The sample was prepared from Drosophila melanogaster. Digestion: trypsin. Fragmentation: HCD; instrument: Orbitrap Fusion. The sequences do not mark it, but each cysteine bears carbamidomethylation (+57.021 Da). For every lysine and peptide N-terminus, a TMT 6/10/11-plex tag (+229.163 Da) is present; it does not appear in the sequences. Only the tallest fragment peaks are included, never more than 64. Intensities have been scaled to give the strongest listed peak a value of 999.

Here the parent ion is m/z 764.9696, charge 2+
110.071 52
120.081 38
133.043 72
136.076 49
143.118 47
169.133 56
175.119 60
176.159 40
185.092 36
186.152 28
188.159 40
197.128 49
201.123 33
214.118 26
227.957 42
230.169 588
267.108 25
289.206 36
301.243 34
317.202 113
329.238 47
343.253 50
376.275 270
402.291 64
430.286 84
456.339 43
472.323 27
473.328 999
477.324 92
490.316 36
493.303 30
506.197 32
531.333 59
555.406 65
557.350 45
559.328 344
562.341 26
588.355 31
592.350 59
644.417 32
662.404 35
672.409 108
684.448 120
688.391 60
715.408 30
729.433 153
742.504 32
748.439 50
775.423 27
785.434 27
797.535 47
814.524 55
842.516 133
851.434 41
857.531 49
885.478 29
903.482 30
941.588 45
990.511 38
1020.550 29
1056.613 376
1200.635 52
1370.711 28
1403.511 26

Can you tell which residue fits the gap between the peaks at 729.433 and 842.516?
Between the peaks lies a gap of 113.083, matching leucine or isoleucine (L/I), for which the residue mass is 113.084.

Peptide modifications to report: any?
None to report.

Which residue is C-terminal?
Lysine (K).

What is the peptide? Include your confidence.
SIEIGLVDPK 99%

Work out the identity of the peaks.
376.275: y1, 473.328: y2, 588.355: y3, 857.531: y6, 317.202: b1, 430.286: b2, 559.328: b3, 672.409: b4, 729.433: b5, 842.516: b6, 941.588: b7, 1056.613: b8, 289.206: a1, 402.291: a2, 531.333: a3, 644.417: a4, 814.524: a6, 230.169: whole tag